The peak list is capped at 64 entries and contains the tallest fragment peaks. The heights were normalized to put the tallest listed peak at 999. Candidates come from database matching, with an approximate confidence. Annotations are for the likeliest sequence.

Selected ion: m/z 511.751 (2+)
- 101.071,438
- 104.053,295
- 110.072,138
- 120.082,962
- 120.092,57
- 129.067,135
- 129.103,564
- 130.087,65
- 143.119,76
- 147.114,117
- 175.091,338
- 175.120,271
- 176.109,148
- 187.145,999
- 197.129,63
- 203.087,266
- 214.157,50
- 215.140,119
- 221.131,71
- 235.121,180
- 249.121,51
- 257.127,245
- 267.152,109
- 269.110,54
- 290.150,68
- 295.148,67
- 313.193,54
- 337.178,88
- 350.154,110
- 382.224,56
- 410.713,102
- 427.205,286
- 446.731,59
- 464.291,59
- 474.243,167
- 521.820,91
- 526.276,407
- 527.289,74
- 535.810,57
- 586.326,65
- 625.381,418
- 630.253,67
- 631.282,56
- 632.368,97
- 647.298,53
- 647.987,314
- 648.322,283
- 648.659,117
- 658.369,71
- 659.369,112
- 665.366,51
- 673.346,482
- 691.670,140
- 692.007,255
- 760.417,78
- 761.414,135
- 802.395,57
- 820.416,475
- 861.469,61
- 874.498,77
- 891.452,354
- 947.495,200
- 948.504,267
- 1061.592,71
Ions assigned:
y1 +R	175.120
y2 +D	290.150
y3 +H	427.205
y4 +V	526.276
y5 +F	673.346
y5^2+	337.178
y6 +F	820.416
y6^2+	410.713
y7 +A	891.452
b2 +MA	203.087
b3 +F	350.154
y6-18	802.395
a2	175.091
M immonium	104.053
H immonium	110.072
F immonium	120.082
What it could be:
- MAFFVHDR	0.99
Chemical formula: C47H67N13O11S; Intensity explained: 39%; Bond coverage: 7 of 7; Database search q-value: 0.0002; Order not fixed by the main ion series: none

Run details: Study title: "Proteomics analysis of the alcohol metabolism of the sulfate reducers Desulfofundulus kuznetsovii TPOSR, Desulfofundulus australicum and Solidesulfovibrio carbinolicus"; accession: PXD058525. Sample conditions: material: cells; genotype: wild type; treatment: electron donor: ethanol; dose: 20 mM; medium: sulfate basal medium with cobalt and vitamin B12; time: mid-exponential phase. The protease here was trypsin. MS instrument: Orbitrap Exploris 480 | fragmentation: HCD.